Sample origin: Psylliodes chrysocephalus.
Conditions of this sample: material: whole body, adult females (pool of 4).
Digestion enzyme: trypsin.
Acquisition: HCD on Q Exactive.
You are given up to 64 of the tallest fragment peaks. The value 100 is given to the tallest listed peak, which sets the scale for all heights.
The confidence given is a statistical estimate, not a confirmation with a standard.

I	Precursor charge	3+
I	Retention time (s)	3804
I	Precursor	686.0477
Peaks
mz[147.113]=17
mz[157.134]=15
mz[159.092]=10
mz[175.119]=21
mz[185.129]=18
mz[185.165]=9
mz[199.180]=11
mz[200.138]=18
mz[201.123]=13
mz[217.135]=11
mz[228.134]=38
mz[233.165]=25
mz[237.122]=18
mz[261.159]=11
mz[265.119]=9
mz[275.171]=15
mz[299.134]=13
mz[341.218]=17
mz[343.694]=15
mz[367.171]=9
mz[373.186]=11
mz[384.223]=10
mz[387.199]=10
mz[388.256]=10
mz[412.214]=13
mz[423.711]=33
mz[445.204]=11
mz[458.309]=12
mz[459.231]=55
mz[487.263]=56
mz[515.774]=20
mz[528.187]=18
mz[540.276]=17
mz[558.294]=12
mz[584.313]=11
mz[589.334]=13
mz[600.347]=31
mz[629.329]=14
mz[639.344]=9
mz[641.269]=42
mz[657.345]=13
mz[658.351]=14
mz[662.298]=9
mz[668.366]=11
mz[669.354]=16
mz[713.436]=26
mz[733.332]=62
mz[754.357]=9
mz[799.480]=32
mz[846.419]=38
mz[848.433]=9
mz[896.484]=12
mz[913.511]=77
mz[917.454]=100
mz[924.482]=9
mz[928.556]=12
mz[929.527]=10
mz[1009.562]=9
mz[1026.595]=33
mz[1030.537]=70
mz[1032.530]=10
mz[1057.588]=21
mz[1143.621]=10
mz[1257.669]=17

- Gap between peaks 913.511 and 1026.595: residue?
  It works out to 113.084, which fits leucine or isoleucine (L/I) (residue mass 113.084).

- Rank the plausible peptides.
  KC(+57.02)PFEAIAIINLPSNLQK (almost certain)

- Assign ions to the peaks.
  y1+ = 147.113 | y2+ = 275.171 | y3+ = 388.256 | y5+ = 589.334 | y6++ = 343.694 | y8+ = 913.511 | y9+ = 1026.595 | b5+ = 662.298 | b6+ = 733.332 | b6++ = 367.171 | b7+ = 846.419 | b7++ = 423.711 | b8+ = 917.454 | b8++ = 459.231 | b9+ = 1030.537 | b9++ = 515.774 | b10+ = 1143.621 | b11+ = 1257.669 | b11++ = 629.329 | y6-H2O+ = 668.366 | y6-NH3+ = 669.354 | y8-NH3+ = 896.484 | y9-NH3+ = 1009.562 | internal-AI-CO = 157.134 | internal-AI = 185.129 | internal-IN-CO = 200.138 | internal-IN = 228.134 | internal-PSN = 299.134 | internal-IIN = 341.218 | internal-PSNLQ = 540.276 | internal-PFEAI = 558.294

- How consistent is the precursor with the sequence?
  theoretical_mz=686.0468; error=+1.3 ppm.